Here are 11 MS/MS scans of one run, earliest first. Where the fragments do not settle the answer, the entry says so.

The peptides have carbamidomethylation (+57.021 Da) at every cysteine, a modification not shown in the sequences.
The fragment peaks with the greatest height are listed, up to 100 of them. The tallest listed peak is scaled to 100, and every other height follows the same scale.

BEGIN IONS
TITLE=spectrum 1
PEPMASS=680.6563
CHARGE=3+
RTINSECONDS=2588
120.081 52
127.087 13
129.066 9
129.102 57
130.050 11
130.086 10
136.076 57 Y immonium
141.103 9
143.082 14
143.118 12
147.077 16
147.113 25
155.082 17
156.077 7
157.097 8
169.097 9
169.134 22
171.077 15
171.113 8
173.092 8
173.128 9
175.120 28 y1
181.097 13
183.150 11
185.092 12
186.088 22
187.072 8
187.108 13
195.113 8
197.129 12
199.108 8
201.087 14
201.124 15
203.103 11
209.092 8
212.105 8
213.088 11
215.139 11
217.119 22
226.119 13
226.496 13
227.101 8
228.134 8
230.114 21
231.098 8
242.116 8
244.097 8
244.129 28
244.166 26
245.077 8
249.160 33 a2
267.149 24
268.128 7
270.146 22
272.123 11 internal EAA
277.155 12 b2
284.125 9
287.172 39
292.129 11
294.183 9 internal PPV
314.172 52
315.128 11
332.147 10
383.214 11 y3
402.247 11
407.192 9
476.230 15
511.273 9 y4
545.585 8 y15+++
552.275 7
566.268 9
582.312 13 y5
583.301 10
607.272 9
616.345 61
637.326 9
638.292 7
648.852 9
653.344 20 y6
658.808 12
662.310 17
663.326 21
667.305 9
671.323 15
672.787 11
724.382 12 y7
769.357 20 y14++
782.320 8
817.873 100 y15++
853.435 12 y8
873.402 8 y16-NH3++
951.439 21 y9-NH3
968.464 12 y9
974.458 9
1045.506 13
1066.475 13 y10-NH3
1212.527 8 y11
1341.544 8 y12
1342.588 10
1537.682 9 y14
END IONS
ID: IYQPPVEEDDEAAAQHAR via the M+1 peak
P(correct): 99%
Backbone bonds with an ion: 13 of 17; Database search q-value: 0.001; Protein: Septin spn4 (spn4, A0ABP0BHT4)

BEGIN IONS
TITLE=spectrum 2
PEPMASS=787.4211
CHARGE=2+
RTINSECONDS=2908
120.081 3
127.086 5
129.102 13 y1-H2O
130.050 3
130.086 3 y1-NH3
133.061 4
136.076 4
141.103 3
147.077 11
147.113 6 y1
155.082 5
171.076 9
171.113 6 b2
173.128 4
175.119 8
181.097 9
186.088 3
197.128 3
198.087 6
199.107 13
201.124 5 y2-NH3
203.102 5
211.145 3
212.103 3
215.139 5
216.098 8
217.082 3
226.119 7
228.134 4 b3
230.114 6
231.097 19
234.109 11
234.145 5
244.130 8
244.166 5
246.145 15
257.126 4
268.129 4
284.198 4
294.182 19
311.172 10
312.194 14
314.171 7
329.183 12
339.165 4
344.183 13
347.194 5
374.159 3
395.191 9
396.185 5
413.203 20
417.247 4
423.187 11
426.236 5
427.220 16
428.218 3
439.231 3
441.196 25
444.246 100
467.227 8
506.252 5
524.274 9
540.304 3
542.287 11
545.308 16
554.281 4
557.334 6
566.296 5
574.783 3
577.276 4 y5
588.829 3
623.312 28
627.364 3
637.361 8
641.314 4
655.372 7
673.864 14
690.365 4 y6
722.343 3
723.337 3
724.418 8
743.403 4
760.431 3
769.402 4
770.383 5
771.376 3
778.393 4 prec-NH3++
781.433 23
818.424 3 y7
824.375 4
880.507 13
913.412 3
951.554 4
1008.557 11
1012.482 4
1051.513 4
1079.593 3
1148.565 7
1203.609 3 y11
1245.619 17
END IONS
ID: IGGAAGTNLQLAQCAK via the M+1 peak
P(correct): 65%
Lower-ranked matches: anything else (prob. 35%)

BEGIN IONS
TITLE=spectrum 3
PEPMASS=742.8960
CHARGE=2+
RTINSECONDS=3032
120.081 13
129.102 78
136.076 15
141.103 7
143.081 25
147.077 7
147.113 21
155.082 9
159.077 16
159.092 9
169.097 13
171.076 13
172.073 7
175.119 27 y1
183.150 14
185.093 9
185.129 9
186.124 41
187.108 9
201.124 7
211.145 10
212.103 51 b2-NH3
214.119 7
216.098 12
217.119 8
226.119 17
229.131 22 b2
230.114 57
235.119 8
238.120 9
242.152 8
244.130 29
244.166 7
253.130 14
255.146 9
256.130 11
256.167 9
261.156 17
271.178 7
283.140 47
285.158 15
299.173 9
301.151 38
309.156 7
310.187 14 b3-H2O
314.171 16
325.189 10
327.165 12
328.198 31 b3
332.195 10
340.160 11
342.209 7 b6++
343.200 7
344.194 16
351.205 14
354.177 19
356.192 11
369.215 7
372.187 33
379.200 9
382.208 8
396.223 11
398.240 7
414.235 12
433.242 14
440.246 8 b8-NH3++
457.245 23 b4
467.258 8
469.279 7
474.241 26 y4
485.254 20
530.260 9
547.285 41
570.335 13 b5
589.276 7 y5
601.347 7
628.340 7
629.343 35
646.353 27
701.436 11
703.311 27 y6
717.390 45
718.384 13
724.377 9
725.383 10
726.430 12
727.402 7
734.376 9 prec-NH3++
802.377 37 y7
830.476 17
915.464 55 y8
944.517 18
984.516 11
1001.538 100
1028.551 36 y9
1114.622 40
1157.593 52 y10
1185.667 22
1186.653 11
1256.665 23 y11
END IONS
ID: (carb)-GKVEILVNDQGNR
P(correct): 75%
Lower-ranked matches: GK(carb)VEILVNDQGNR (prob. 5%); anything else (prob. 20%)
Same sequence; the site is what is uncertain.

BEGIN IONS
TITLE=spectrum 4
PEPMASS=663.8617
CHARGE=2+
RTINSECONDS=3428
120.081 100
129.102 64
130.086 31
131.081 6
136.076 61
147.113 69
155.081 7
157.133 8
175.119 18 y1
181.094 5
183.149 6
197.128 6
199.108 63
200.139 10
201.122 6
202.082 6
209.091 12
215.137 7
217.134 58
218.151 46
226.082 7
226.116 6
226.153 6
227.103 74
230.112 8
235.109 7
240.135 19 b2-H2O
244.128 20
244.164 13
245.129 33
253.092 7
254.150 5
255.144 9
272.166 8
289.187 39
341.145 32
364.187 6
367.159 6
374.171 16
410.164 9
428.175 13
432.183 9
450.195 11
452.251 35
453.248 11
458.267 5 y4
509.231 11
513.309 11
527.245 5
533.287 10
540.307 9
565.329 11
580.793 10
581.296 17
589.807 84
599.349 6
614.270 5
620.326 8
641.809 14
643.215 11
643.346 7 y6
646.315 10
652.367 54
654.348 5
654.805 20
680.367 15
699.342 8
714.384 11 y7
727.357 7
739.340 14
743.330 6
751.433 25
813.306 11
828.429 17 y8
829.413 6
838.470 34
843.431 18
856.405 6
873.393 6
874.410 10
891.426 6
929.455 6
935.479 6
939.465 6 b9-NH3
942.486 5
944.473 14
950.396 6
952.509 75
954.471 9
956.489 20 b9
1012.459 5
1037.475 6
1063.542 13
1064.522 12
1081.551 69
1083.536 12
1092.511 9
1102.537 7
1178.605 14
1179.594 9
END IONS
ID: (carb)-TLIQNAGQSPVR
P(correct): 35%
Lower-ranked matches: anything else (prob. 65%)

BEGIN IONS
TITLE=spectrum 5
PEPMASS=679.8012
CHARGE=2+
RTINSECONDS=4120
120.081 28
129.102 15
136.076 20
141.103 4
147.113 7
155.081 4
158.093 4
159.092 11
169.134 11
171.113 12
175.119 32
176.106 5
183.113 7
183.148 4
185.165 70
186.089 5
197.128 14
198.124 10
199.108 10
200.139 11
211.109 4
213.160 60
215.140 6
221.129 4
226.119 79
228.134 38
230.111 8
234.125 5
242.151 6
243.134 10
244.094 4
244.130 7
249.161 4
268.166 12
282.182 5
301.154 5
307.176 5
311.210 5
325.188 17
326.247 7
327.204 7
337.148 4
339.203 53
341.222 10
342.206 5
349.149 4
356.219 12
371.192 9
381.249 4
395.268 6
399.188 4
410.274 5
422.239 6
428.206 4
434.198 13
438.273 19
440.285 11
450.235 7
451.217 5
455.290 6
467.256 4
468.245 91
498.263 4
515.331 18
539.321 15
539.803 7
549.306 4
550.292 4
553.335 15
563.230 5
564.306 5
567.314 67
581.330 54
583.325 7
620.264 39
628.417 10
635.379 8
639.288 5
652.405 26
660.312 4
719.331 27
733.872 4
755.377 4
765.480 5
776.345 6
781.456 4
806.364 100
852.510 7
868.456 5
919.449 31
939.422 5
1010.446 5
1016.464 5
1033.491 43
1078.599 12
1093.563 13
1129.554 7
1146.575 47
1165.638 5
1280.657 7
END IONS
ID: unknown

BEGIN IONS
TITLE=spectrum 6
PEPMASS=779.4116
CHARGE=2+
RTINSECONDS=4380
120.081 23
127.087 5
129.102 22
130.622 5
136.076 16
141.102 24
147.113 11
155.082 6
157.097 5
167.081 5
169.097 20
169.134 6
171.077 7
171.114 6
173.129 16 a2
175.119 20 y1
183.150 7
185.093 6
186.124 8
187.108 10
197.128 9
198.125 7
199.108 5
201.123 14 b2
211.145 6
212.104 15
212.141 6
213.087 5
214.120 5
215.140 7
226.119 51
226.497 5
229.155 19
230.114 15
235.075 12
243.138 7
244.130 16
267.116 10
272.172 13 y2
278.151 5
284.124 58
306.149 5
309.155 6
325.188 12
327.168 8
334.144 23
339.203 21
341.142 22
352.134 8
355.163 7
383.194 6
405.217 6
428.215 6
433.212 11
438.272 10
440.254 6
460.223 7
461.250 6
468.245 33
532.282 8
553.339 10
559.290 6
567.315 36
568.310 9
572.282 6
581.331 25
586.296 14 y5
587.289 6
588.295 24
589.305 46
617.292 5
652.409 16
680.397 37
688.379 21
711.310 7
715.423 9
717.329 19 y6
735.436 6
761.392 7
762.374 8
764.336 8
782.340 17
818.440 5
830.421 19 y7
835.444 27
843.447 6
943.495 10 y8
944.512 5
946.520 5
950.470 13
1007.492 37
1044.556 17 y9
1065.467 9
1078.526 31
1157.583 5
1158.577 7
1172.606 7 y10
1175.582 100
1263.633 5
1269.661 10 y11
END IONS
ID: SISPQTLIMGQEPR via the M+1 peak
P(correct): 90%
Backbone bonds with an ion: 10 of 13; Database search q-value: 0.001; Protein: Multicatalytic endopeptidase (RPN11, A0ABP0BDY6)

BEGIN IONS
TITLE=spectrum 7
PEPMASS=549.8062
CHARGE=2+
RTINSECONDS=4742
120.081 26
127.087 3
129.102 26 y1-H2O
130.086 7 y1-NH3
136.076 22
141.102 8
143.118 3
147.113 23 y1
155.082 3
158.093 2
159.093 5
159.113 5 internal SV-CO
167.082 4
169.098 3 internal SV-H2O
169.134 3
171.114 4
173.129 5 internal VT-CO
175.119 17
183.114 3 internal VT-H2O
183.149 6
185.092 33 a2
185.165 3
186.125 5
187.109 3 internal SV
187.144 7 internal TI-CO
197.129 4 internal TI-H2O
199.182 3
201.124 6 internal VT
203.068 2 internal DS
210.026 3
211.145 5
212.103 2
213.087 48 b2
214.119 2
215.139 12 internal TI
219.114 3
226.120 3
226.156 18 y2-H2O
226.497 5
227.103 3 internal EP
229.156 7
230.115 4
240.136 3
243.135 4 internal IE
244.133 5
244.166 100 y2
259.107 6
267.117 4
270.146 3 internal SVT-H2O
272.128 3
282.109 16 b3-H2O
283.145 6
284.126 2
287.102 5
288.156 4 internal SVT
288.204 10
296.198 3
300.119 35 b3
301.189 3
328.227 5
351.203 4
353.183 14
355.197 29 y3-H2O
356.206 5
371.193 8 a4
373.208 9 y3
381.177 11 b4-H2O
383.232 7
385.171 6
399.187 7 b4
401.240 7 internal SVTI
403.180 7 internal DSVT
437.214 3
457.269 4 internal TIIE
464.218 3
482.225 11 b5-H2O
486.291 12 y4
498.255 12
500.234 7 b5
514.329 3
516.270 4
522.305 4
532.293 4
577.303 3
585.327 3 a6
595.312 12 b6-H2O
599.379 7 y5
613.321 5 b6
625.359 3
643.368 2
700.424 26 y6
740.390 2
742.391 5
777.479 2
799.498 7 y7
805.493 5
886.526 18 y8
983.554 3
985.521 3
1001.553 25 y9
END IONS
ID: PDSVTIIEPK
P(correct): 99%
Backbone bonds with an ion: 9 of 9; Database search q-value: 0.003

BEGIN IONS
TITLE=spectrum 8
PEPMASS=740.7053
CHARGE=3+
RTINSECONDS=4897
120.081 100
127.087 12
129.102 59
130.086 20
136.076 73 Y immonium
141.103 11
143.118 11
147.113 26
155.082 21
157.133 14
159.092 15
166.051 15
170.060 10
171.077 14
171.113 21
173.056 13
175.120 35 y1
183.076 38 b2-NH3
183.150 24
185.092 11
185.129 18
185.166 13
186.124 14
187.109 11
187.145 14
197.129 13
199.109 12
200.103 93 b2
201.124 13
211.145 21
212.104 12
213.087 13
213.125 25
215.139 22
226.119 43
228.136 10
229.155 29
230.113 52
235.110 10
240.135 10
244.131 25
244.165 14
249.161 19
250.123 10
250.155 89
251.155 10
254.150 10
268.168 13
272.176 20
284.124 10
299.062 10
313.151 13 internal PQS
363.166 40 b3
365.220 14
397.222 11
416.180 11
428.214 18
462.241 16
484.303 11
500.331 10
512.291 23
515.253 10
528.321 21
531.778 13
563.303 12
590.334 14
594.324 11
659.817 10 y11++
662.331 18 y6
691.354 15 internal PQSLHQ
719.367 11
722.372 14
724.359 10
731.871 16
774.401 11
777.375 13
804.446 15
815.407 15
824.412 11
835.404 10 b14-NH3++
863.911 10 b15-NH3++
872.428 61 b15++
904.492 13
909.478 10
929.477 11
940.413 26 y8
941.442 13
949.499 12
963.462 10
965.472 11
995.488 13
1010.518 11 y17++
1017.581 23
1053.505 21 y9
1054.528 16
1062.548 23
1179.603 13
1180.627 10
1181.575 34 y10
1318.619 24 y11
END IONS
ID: AQYIPQSLHQIYDEGMVAR via the M+1 peak
P(correct): 99%
Backbone bonds with an ion: 9 of 18; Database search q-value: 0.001; Protein: Serine/threonine-protein kinase RIO1 (rio1, A0ABP0CAA1)

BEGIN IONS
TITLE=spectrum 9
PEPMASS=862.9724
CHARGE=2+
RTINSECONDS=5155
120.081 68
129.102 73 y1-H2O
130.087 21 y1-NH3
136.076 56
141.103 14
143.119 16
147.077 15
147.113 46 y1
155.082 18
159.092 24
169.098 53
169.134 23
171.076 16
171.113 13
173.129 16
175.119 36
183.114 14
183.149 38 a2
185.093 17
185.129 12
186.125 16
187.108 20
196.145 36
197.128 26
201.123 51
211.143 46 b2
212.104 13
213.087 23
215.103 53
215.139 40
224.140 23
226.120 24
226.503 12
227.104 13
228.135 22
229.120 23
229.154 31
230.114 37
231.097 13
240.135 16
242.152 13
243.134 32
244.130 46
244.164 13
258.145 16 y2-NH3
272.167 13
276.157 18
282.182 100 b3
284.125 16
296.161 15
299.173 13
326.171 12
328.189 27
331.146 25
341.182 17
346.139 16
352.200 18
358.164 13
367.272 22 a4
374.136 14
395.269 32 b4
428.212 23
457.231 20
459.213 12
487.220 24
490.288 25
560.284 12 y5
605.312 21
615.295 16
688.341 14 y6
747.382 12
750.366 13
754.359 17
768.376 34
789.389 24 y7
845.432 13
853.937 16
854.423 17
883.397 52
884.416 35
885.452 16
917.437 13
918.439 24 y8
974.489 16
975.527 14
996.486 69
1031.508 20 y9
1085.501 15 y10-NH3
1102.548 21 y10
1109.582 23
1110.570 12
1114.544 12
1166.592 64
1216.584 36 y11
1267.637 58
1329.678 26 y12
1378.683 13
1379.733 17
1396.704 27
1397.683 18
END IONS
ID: LPAILNALETQNNGQK via the M+1 peak
P(correct): 99%
Backbone bonds with an ion: 11 of 15; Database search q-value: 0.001

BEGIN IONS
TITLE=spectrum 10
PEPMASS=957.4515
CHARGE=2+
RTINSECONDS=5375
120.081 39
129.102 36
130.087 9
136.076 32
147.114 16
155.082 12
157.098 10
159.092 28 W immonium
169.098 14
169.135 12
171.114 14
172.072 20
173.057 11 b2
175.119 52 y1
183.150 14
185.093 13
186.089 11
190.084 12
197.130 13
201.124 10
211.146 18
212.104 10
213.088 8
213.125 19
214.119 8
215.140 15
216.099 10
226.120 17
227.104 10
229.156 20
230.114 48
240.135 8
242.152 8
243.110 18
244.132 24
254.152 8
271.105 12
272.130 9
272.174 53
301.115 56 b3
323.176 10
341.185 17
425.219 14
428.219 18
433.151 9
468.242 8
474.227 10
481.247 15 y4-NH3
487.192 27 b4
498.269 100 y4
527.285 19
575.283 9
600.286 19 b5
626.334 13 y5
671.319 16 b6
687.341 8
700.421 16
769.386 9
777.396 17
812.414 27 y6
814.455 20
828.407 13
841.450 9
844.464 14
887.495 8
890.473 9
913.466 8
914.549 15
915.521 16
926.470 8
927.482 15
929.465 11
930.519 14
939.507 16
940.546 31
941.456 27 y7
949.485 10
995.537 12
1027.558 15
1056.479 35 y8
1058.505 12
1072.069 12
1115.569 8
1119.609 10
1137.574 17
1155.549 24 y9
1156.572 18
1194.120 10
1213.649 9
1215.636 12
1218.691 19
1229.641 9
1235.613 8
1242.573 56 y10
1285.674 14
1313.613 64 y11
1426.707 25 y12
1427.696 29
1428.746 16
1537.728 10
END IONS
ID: DGQWLASVDEWQPPER via the M+1 peak
P(correct): 99%
Backbone bonds with an ion: 12 of 15; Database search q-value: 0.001; Protein: NET1-associated nuclear protein 1 (NAN1, A0ABP0AQX6)

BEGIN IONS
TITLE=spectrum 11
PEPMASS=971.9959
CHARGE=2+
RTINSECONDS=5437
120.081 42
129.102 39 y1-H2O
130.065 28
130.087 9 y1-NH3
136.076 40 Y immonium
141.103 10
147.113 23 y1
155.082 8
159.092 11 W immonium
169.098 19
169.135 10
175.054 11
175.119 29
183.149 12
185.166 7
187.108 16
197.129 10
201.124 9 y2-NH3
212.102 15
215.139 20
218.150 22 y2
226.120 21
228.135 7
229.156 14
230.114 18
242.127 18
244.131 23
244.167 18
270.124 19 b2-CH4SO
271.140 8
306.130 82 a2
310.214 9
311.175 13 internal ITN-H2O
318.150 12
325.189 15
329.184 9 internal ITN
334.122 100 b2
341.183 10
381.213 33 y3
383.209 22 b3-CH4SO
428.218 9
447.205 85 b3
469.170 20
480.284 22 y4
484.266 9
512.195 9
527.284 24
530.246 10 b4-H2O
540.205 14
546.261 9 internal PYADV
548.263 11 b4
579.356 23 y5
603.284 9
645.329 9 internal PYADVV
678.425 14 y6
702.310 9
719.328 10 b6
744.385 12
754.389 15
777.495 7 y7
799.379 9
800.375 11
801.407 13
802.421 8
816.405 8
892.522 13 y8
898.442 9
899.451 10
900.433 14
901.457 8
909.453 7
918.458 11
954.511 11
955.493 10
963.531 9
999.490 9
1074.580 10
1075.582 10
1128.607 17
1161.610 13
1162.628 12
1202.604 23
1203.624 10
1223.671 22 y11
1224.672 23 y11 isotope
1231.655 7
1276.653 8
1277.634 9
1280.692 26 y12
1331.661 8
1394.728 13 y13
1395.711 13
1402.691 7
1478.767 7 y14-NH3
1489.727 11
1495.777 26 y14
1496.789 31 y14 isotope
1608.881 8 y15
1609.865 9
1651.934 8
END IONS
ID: M(ox)WITNGPYADVVVVYAK via the M+1 peak
P(correct): 98%
Backbone bonds with an ion: 13 of 16; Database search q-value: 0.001

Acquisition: Material from Sporothrix sp. was analysed. Protease: trypsin. Spectra were acquired by HCD fragmentation; the instrument was Orbitrap Exploris 480.